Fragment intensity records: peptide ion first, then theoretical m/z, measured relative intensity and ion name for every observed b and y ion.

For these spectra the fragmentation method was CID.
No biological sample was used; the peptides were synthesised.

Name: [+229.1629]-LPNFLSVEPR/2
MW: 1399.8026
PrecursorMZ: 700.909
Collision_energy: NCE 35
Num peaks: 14
272.172 49 y2
343.254 40 b1
500.283 2 y4
529.785 1 y9^2+
554.350 3 b3
587.315 5 y5
814.502 8 b5
847.467 3 y7
901.534 5 b6
961.510 2 y8
1000.603 8 b7
1058.563 100 y9
1129.646 72 b8
1226.698 1 b9

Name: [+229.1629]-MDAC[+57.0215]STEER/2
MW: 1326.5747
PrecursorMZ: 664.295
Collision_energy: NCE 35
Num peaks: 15
304.162 60 y2
361.211 11 b1
433.204 1 y3
476.238 97 b2
534.252 4 y4
547.275 12 b3
621.284 7 y5
707.305 16 b4
781.315 6 y6
794.337 11 b5
852.352 100 y7
895.385 14 b6
967.379 23 y8
1024.428 84 b7
1153.470 38 b8

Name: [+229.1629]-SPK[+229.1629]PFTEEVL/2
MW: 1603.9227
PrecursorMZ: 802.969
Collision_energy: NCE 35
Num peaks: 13
317.202 5 b1
360.213 1 y3
489.255 1 y4
508.321 4 b5^2+
558.845 5 b6^2+
623.366 11 b7^2+
644.871 13 y9^2+
687.887 100 b8^2+
737.372 96 y6
771.513 12 b3
834.424 2 y7
1015.634 1 b5
1288.735 8 y9

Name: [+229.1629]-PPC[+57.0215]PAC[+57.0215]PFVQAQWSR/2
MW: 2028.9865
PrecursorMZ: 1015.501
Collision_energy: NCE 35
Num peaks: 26
448.230 6 y3
559.791 3 y9^2+
576.289 6 y4
584.306 37 b3
647.326 14 y5
681.359 3 b4
723.851 3 y12^2+
752.396 31 b5
775.385 23 y6
803.866 3 y13^2+
852.393 6 y14^2+
874.453 14 y7
912.427 74 b6
1118.574 80 y9
1156.548 37 b8
1255.616 43 b9
1278.605 34 y10
1349.642 11 y11
1383.675 31 b10
1446.695 100 y12
1454.712 17 b11
1582.771 20 b12
1606.725 14 y13
1703.778 77 y14
1768.850 6 b13
1855.882 17 b14

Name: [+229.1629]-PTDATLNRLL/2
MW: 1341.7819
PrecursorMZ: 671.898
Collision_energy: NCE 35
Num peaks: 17
245.186 1 y2
400.753 2 y7^2+
401.287 2 y3
428.271 5 b2
515.330 6 y4
543.298 99 b3
549.809 50 b8^2+
606.351 44 b9^2+
614.335 23 b4
628.414 19 y5
715.382 13 b5
729.462 4 y6
800.499 100 y7
828.466 13 b6
915.526 6 y8
942.509 6 b7
1016.573 3 y9

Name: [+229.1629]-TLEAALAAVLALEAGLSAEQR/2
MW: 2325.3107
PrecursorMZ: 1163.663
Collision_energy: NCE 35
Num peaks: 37
432.220 6 y3
444.302 6 b2
503.257 12 y4
573.345 44 b3
590.289 19 y5
644.382 38 b4
703.373 19 y6
714.396 12 y14^2+
715.419 38 b5
749.915 12 y15^2+
760.395 44 y7
806.457 6 y16^2+
828.503 69 b6
831.432 56 y8
877.494 6 y18^2+
899.540 69 b7
942.015 12 y19^2+
960.474 38 y9
970.577 88 b8
998.557 44 y20^2+
1069.646 100 b9
1073.559 25 y10
1144.596 69 y11
1182.729 19 b10
1253.767 31 b11
1257.680 69 y12
1356.748 44 y13
1366.851 12 b12
1427.785 50 y14
1495.893 31 b13
1498.822 62 y15
1566.930 12 b14
1611.906 25 y16
1623.952 6 b15
1682.944 6 y17
1824.068 6 b17
1996.107 12 y20

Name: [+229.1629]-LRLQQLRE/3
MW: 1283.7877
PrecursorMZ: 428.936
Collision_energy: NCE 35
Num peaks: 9
250.181 40 b2^2+
343.254 20 b1
370.753 40 b4^2+
417.246 80 y3
434.782 40 b5^2+
491.324 100 b6^2+
499.355 40 b2
545.304 60 y4
569.375 40 b7^2+